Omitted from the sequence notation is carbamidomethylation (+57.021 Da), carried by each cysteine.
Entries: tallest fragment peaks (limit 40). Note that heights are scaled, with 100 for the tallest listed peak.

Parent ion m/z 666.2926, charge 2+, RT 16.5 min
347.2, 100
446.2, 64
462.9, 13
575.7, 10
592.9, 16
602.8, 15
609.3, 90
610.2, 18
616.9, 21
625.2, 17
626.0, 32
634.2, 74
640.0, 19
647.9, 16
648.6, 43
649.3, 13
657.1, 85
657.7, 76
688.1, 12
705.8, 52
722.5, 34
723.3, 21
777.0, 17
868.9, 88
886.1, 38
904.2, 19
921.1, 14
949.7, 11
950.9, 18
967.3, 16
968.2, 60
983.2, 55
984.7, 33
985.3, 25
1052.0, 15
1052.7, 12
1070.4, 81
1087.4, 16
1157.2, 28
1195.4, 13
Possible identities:
1. M[Oxidation]NSNM[Oxidation]IYVGDR 0.99
Modifications: oxidation on M1 and oxidation on M5 | Elemental formula: C53H86N16O20S2 | Monoisotopic mass: 1330.5646 Da | Intensity explained: 46% | Bonds covered: 8 of 10 | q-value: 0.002 | Source protein: Peptidoglycan hydrolase (C8U37_109147, A0A2T5IKN3) | Protein's organism: Trichococcus patagoniensis | Precursor neutral mass: 1330.571 Da | Order taken from the database: M1-N2, G9-D10
Fragment ions: 347.2 is y3; 446.2 is y4; 609.3 is y5; 722.5 is y6; 983.2 is y8; 1070.4 is y9; 462.9 is b4; 886.1 is b7; 985.3 is b8; 1157.2 is b10; 967.3 is b8-H2O; 592.9 is y10++ or b5-NH3; 657.1 is precursor-H2O++

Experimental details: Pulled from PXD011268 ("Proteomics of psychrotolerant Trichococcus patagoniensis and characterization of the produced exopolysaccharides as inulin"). Organism: Trichococcus patagoniensis. The sample: strain: DSM 18806T; material: cells; treatment: growth at 0 °C; extract: French press lysate, in-gel tryptic digest; fraction: gel slice a. Digestion of the proteins employed trypsin. The fragmentation method was CID, and the measurements were made on LTQ Orbitrap. Fragment m/z values are accurate only to about 0.5.